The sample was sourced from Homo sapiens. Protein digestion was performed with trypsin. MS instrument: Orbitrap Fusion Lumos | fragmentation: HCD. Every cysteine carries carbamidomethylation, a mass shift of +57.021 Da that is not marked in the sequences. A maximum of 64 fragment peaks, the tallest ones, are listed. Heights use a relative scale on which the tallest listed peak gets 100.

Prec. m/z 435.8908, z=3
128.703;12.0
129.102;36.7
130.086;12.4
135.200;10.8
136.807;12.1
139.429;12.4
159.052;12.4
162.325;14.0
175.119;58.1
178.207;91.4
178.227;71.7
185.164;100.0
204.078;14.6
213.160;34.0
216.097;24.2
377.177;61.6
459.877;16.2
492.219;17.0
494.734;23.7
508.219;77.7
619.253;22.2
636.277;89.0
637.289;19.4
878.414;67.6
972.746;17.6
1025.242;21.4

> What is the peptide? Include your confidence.
1) IVSQK(gg)QMSDR | firm

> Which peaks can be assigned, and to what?
175.119: y1
377.177: y3
508.219: y4
636.277: y5
878.414: y6
213.160: b2
619.253: y5-NH3
494.734: y7-H2O^2
185.164: a2
216.097: SQ internal